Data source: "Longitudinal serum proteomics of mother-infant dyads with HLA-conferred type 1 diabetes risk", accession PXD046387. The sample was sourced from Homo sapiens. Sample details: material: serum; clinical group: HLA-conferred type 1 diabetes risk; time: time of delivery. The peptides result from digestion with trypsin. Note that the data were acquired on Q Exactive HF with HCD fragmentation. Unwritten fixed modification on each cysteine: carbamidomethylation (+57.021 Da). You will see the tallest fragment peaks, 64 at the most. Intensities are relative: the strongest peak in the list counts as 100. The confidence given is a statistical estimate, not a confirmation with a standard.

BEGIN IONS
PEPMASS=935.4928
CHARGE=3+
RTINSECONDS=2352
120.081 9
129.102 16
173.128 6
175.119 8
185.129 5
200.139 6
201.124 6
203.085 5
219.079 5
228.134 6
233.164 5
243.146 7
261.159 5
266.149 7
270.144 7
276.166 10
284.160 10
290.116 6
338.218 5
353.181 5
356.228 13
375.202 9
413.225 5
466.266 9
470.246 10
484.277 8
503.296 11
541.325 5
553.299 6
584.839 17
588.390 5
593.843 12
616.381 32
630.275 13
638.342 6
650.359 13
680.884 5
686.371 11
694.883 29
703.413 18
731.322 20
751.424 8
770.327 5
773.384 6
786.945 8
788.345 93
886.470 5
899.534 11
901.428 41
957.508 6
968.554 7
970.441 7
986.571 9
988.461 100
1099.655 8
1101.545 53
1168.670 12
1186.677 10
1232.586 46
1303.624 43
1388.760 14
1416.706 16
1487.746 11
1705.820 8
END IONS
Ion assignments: 120.081 immonium F | 173.128 internal IS-CO | 175.119 y1 | 185.129 internal AL | 200.139 internal NI-CO | 201.124 internal IS | 203.085 internal MA | 219.079 internal SM | 228.134 internal NI | 233.164 internal IF-CO | 243.146 b2 | 261.159 internal IF | 266.149 internal SPV-H2O | 276.166 y2 | 284.160 internal SPV | 290.116 internal SMA | 338.218 b3-H2O | 356.228 b3 | 375.202 internal NIF | 413.225 y3 | 470.246 y4 | 484.277 internal PVSIS | 503.296 b4 | 541.325 b10-H2O^2+ | 584.839 b11-H2O^2+ | 588.390 a5 | 593.843 b11^2+ | 616.381 b5 | 630.275 y5 | 650.359 b12-H2O^2+ | 686.371 b13-NH3^2+ | 694.883 b13^2+ | 703.413 b6 | 731.322 y6 | 751.424 b14^2+ | 786.945 b15^2+ | 788.345 y7 | 899.534 b8 | 901.428 y8 | 968.554 b9-H2O | 986.571 b9 | 988.461 y9 | 1099.655 b10 | 1101.545 y10 | 1168.670 b11-H2O | 1186.677 b11 | 1232.586 y11 | 1303.624 y12 | 1388.760 b13 | 1416.706 y13 | 1487.746 y14 | 1705.820 y16
Ranking:
1. KNIFISPVSISMALAMLSLGTCGHTR (high)
PTMs: only the fixed ones
Chemical formula: C122H206N34O35S3
Theoretical neutral mass: 2803.4547 Da
Matched intensity: 91%
Cleavages seen: 23 of 25
Neutral mass: 2803.457 Da